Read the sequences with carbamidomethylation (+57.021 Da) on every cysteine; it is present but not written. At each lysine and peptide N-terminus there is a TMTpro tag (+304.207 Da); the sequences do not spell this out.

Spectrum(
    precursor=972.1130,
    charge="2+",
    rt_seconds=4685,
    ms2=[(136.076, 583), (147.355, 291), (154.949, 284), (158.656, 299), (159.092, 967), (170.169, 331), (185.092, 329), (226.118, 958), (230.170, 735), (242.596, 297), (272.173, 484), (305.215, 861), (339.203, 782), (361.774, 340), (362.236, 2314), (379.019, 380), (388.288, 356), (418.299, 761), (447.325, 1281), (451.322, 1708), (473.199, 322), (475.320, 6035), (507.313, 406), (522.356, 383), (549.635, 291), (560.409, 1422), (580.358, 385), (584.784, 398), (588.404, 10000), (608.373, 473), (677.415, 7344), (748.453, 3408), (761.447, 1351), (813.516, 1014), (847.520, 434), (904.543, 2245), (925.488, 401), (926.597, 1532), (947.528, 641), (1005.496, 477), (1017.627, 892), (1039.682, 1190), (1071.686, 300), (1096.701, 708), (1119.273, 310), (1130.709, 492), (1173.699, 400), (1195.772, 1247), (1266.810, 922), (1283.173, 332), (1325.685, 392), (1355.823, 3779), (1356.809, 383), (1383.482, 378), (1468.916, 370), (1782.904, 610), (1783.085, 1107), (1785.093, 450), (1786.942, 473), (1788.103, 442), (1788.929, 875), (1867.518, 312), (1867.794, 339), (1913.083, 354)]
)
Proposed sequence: GLIPQLIGVAPEK, weak or GLLPQLLGVAPEK, weak
Labelled peaks for the first candidate: int PQ = 226.12, intact tag = 305.22, int IPQ = 339.20, b1 = 362.24, a2 = 447.33, y1 = 451.32, b2 = 475.32, a3 = 560.41, y2 = 580.36, b3 = 588.40, int PQLIGV = 608.37, y3 = 677.42, y4 = 748.45, b5 = 813.52, y5 = 847.52, y6 = 904.54, b6 = 926.60, y7 = 1017.63, b7 = 1039.68, b8 = 1096.70, y8 = 1130.71, b9 = 1195.77, b10 = 1266.81, y10 = 1355.82, y11 = 1468.92

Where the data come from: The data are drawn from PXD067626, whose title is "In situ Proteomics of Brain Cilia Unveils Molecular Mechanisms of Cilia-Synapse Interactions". Sample from Mus musculus. Sample details: extract: streptavidin-enriched biotinylated proteins; fraction: fraction 10. Digested with trypsin. Precursor fragmentation: HCD.